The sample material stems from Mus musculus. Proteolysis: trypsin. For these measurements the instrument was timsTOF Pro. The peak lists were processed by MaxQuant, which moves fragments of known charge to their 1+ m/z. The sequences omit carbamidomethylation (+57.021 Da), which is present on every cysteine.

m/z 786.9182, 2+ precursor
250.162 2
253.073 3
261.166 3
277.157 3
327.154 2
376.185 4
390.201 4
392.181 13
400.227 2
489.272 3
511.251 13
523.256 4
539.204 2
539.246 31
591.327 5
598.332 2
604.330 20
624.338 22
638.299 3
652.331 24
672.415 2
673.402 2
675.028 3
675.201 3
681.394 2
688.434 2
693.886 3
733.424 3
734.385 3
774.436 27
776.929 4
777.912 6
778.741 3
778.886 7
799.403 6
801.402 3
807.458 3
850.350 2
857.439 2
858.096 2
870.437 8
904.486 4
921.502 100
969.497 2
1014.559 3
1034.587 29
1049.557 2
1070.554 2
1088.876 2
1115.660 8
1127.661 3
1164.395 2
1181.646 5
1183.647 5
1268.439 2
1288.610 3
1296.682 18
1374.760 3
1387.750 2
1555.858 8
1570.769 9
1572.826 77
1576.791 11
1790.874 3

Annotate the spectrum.
y3 +NEK 390.201; y4 +K(hib) 604.330; y6 +AV 774.436; y7 +F 921.502; y8 +I 1034.587; y9 +F 1181.646; y9++ 591.327; y10 +D 1296.682; b2 +YL 277.157; b3 +D 392.181; b4 +F 539.246; b5 +I 652.331; b6 +F 799.403; b7 +A 870.437; b8 +V 969.497; b9 +K(hib) 1183.647; y7-NH3 904.486; a4 511.251; a5 624.338; prec-H2O++ 777.912; prec 1572.826; internal LDF 376.185; internal LDFI 489.272; internal DFIF 523.256

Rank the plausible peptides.
YLDFIFAVK(hib)NEK, 0.90

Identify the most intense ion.
The peak at m/z 921.502 is the ion y7, which here means the last 7 residues (FAVKNEK), charge 1+.